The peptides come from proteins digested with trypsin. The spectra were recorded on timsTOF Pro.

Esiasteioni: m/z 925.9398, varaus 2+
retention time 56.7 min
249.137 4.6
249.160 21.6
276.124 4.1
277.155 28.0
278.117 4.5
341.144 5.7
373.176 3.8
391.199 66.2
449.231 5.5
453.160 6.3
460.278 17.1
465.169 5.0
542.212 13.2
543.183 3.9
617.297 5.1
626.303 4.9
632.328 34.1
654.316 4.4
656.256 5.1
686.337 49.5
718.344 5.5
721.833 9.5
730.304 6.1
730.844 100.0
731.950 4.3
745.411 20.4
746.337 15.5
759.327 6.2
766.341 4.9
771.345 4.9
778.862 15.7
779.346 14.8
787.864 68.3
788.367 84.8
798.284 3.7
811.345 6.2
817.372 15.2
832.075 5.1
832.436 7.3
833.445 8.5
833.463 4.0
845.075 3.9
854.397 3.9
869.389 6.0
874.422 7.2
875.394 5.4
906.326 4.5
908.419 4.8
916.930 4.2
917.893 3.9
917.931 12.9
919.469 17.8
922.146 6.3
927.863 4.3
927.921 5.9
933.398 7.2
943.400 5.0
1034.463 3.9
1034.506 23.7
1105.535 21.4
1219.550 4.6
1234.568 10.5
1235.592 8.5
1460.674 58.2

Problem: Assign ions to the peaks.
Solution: 460.278 (y4), 632.328 (y6 +GD), 745.411 (y7 +L), 832.436 (y8 +S), 919.469 (y9 +S), 1034.506 (y10 +D), 1105.535 (y11 +A), 1234.568 (y12 +E), 1460.674 (y14 +PE), 730.844 (y14++), 787.864 (y15++ +N), 869.389 (y16++ +Y), 277.155 (b2 +IY), 391.199 (b3 +N), 617.297 (b5 +PE), 746.337 (b6 +E), 817.372 (b7 +A), 1219.550 (b11), 721.833 (y14-H2O++), 778.862 (y15-H2O++), 779.346 (y15-NH3++), 249.160 (a2), 718.344 (a6), 916.930 (precursor-H2O++), 341.144 (int. NPE), 542.212 (int. PEEAD), 788.367 (y15++ isotope)

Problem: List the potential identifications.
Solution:
#1 IYNPEEADSSLGDALEK - 0.99

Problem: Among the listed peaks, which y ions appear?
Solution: y4, y6, y7, y8, y9, y10, y11, y12, y14, y15 and y16.

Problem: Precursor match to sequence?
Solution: Calc. m/z 925.9364, error +3.7 ppm.